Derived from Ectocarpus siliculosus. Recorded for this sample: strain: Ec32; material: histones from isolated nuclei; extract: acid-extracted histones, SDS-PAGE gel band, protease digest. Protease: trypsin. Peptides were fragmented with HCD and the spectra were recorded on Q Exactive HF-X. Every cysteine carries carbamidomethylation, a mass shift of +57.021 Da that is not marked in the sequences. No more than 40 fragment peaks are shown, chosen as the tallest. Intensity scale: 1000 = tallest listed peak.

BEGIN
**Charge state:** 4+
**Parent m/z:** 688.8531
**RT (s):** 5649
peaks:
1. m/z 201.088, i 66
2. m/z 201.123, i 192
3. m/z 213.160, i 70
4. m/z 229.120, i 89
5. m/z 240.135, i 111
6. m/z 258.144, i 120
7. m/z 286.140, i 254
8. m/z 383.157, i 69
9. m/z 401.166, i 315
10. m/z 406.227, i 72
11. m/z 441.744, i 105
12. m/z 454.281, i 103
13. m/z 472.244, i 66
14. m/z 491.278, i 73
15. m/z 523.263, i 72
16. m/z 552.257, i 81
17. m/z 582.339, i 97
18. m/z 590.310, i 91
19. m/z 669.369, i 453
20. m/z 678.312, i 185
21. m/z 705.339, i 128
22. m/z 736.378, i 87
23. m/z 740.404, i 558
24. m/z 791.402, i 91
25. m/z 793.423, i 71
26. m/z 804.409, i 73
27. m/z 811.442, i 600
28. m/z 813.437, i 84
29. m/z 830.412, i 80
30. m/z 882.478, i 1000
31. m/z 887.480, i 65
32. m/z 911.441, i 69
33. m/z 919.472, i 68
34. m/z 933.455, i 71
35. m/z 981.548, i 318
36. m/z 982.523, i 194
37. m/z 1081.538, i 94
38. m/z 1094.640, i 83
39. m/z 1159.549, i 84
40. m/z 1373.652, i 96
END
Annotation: 454.281 [y4]; 582.339 [y5]; 669.369 [y6]; 740.404 [y7]; 811.442 [y8]; 406.227 [y8++]; 882.478 [y9]; 441.744 [y9++]; 981.548 [y10]; 491.278 [y10++]; 1094.640 [y11]; 286.140 [b3]; 401.166 [b4]; 793.423 [y8-H2O]; 383.157 [b4-H2O]; 258.144 [a3]; 201.123 [LD-CO internal]; 213.160 [LV internal]; 229.120 [LD internal]
Assignment: DGLDVNSQDWDKLTALVAAASQGHLK (fairly high)
Modified residues: none | Calculated mass: 2751.3828 Da | Intensity explained: 70% | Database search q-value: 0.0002 | Species: Ectocarpus siliculosus